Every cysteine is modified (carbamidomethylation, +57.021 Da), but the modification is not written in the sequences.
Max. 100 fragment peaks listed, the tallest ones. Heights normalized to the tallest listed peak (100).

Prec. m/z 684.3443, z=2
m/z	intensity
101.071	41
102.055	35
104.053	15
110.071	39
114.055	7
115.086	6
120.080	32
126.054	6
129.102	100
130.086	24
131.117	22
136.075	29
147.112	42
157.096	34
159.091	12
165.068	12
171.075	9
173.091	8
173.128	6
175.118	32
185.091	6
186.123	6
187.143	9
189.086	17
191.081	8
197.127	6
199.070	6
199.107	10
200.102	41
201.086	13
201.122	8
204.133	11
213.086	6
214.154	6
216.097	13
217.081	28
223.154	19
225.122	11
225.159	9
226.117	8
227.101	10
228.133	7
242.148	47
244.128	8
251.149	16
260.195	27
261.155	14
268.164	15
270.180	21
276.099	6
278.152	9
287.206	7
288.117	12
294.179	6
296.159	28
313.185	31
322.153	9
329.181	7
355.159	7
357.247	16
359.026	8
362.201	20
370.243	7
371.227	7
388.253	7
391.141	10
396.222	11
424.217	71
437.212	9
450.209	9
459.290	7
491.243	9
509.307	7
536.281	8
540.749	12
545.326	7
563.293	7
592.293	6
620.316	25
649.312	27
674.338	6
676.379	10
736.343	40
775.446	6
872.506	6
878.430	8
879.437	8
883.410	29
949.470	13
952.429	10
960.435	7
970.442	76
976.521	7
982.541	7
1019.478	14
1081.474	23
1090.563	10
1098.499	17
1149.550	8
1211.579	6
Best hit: GVLQSFSGTETNK, probability 99%
PTMs: none
Formula: C58H94N16O22
Monoisotopic mass: 1366.6729 Da
Mass error: +0.9 ppm
Cleavages seen: 11 of 12
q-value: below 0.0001
Protein: GTP:AMP phosphotransferase AK3, mitochondrial (AK3, A0A671W9J9)
Position in protein: 192-204
Order not shown by the fragments: G1-V2
Peak labels: y_1 +K 147.112 | y_2 +N 261.155 | y_3 +T 362.201 | y_4 +E 491.243 | y_5 +T 592.293 | y_6 +G 649.312 | y_7 +S 736.343 | y_8 +F 883.410 | y_9 +S 970.442 | y_10 +Q 1098.499 | y_11 +L 1211.579 | b_2 +GV 157.096 | b_3 +L 270.180 | y_1-17 130.086 | y_2-17 244.128 | y_9-18 952.429 | y_10-17 1081.474 | y_10-18(2+) 540.749 | a_2 129.102 | internal GTE 288.117 | internal LQS 329.181 | imm. Q 101.071 | imm. E 102.055 | imm. F 120.080

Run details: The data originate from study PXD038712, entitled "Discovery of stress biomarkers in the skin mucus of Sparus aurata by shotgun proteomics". The sample under study is from Sparus aurata. Conditions of this sample: material: skin mucus; treatment: hypoxia. The digestion used trypsin. MS used: Q Exactive.